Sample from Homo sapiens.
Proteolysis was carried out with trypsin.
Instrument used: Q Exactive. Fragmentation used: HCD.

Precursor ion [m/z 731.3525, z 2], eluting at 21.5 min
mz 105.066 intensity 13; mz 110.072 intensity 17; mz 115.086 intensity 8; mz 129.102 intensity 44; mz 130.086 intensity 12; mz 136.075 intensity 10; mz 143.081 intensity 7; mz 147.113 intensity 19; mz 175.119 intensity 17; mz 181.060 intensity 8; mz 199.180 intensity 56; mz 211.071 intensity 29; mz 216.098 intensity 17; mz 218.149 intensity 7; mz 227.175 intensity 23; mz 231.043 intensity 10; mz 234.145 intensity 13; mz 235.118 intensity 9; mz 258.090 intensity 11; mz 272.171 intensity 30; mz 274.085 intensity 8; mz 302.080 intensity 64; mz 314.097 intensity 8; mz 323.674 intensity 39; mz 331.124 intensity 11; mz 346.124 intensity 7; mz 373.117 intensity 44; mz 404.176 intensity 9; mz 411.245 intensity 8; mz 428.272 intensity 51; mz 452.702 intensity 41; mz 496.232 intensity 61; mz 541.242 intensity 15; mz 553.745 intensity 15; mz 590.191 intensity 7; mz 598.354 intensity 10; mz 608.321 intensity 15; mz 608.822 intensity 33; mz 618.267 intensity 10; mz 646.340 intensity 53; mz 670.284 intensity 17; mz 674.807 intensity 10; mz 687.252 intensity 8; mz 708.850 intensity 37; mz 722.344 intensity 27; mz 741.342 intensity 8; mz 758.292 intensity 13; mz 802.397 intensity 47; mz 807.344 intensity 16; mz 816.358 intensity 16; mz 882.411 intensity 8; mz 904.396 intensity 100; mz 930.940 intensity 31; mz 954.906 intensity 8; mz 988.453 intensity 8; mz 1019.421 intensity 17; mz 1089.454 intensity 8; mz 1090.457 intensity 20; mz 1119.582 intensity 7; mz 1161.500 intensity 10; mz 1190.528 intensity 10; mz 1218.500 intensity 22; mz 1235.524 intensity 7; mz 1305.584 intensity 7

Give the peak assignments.
y1 +R = 175.12 | y2 +P = 272.17 | y3 +R = 428.27 | y4 +W[+31.9898] = 646.34 | y7++ +TED = 496.23 | y8++ +D = 553.75 | y9 +E = 1235.52 | y9++ = 618.27 | y10++ +I = 674.81 | b2 +LI = 227.18 | b7 = 816.36 | b9 +W[+31.9898]R = 1190.53 | y3-NH3 = 411.25 | y8-NH3 = 1089.45 | y9-NH3 = 1218.50 | a2 = 199.18 | precursor-H2O++ = 722.34 | int. EDT = 346.12

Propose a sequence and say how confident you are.
LIEDTEDW[+31.9898]RPR
Reliability: 90%
Close rivals: n/a